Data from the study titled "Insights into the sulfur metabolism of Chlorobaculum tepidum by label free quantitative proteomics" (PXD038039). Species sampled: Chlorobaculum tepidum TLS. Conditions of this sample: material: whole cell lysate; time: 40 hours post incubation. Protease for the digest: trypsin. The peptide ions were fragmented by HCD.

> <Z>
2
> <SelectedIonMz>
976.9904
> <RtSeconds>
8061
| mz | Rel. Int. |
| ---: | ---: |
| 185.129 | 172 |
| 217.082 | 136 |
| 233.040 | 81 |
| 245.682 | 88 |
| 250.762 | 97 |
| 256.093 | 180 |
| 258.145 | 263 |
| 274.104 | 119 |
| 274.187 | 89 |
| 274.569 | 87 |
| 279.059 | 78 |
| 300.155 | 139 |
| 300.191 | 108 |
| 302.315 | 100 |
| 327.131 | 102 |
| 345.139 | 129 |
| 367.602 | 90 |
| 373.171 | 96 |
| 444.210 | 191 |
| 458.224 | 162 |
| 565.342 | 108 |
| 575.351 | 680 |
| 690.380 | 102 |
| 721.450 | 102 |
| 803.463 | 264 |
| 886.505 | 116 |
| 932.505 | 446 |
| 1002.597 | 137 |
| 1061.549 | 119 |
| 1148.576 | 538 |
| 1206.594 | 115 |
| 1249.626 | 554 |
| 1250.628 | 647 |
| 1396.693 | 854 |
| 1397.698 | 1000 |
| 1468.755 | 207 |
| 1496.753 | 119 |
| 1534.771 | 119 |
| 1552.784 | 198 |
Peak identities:
  274.187 y2
  575.351 y5
  690.380 y6
  803.463 y7
  932.505 y8
  1061.549 y9
  1148.576 y10
  1249.626 y11
  1396.693 y12
  1552.784 y14
  185.129 b2
  300.155 b3
  458.224 b5
  1534.771 y14-H2O
  217.082 internal DT
  256.093 internal DTG-H2O
  258.145 internal TGV
  274.104 internal DTG
  345.139 internal ADTG
  373.171 internal DTGV
  1250.628 y11 M+1
  1397.698 y12 M+1
Plausible peptides:
  LADTGVFTSEELDSTIVR [0.99]
Calculated mass: 1951.9739 Da
Share of listed intensity explained: 78%
Backbone bonds with an ion: 13 of 17
Protein: Lycopene cyclase (CT0456, Q8KF75)
Position in protein: 113-130
Measured neutral mass: 1951.966 Da
Residues the ladder does not order: L1-A2, S14-I16, V17-R18